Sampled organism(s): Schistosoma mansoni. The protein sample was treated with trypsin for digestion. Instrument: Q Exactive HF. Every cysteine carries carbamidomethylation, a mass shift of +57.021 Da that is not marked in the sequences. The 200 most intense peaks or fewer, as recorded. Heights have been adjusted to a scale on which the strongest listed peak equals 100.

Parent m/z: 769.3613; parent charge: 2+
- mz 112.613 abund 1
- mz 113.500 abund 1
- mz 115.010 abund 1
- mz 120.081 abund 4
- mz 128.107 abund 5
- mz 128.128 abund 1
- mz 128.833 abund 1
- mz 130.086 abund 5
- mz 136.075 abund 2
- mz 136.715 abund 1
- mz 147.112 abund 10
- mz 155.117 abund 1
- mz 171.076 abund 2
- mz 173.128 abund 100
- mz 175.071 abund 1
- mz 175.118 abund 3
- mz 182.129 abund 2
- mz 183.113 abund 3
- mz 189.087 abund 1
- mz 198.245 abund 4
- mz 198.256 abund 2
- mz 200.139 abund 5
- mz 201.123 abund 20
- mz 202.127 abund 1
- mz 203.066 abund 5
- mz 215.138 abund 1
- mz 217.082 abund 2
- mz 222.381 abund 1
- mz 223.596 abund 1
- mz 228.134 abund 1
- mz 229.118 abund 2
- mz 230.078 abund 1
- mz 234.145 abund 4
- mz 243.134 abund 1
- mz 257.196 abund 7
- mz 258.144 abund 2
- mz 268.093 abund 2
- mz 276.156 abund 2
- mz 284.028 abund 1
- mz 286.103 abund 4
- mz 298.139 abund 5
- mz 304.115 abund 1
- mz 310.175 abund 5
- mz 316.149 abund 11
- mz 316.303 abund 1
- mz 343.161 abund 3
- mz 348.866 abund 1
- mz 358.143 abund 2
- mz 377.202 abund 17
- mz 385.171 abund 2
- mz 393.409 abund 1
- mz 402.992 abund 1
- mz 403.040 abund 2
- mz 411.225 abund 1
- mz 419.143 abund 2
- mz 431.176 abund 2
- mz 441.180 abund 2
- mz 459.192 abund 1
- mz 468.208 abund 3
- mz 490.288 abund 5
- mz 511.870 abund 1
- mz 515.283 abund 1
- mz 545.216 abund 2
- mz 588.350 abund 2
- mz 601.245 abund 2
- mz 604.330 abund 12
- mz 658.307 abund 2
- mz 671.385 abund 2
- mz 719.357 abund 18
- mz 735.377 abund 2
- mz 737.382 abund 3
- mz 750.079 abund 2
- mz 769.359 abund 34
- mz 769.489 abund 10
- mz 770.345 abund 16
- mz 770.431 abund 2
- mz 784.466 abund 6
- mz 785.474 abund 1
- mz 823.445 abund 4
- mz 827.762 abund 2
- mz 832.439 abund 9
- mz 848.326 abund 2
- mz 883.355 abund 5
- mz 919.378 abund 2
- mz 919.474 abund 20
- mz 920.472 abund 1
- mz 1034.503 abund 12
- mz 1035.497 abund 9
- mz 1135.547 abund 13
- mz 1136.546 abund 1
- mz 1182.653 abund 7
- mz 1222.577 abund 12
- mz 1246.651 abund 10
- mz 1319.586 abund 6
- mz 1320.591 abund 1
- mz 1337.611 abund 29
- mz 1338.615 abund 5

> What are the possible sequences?
1. SIDSTDSLDNITEK | very strong, 99%

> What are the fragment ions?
{"147.112": "y1", "276.156": "y2", "377.202": "y3", "490.288": "y4", "604.330": "y5", "719.357": "y6", "832.439": "y7", "919.474": "y8", "1034.503": "y9", "1135.547": "y10", "1222.577": "y11", "1337.611": "y12", "201.123": "b2", "316.149": "b3", "130.086": "y1-NH3", "258.144": "y2-H2O", "1319.586": "y12-H2O", "183.113": "b2-H2O", "298.139": "b3-H2O", "385.171": "b4-H2O", "601.245": "b6-H2O", "173.128": "a2", "769.359": "parent²⁺", "171.076": "int ST-H2O", "175.071": "int DS-CO", "189.087": "int ST", "200.139": "int NI-CO", "203.066": "int DS", "215.138": "int IT", "217.082": "int TD", "228.134": "int NI", "229.118": "int ID", "230.078": "int DN", "286.103": "int DST-H2O", "304.115": "int DST", "343.161": "int LDN", "419.143": "int DSTD", "431.176": "int DSLD", "202.127": "b2 isotope", "920.472": "y8 isotope", "1136.546": "y10 isotope", "1320.591": "y12-H2O isotope", "1338.615": "y12 isotope"}

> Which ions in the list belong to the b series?
b2 and b3.